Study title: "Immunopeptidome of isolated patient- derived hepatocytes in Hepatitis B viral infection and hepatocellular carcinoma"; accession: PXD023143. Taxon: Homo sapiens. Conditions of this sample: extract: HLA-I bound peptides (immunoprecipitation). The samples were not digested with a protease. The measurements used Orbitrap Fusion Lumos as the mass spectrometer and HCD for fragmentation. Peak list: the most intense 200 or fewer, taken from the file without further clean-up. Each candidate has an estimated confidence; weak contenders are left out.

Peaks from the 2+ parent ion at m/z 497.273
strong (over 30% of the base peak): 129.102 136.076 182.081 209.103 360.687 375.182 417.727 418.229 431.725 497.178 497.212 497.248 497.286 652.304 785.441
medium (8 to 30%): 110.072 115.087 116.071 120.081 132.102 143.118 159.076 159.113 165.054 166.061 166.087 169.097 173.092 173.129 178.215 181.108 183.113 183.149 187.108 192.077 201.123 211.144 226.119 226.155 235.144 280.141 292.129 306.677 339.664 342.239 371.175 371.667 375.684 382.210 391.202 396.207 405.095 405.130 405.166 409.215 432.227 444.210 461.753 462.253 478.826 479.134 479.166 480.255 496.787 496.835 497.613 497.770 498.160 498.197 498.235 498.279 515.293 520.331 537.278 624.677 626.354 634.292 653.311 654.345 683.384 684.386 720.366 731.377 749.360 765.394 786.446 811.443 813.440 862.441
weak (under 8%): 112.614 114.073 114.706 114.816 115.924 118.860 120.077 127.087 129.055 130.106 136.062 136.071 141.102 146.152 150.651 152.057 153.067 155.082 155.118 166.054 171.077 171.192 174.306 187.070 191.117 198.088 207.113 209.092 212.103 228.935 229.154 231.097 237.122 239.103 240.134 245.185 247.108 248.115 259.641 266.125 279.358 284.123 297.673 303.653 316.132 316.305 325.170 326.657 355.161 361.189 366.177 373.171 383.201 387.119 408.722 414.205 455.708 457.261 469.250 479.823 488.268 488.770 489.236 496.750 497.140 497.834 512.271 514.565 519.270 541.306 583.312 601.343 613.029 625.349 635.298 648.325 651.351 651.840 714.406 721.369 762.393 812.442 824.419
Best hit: AHAKEDPLL
Estimated confidence: near certain
Modified residues: none; Elemental formula: C44H72N12O14; Share of listed intensity explained: 27%; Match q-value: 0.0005; Source protein: Guanine nucleotide-binding protein G(I)/G(S)/G(O) subunit gamma-2 (GNG2, P59768); Residues: 43-51; Species: Homo sapiens; Measured neutral mass: 992.531 Da; Order taken from the database: K4-E5
Peak annotations: imm H 110.072, y1 132.102, a2 181.108, b2 209.103, y2 245.185, b3 280.141, b6^2 326.657, y3 342.239, internal KED-18 355.161, b7-18^2 366.177, internal KED 373.171, b7^2 375.182, b7^2 iso1 375.684, b8^2 431.725, b8^2 iso1 432.227, internal AKED 444.210, y4 457.261, y8^2 461.753, y8^2 iso1 462.253, precursor-18^2 488.268, precursor-18^2 iso1 488.770, b5-18 519.270, b5 537.278, b6-18 634.292, b6-18 iso1 635.298, b6 652.304, b6 iso1 653.311, y6 714.406, b7 749.360, y7 785.441, y7 iso1 786.446, b8 862.441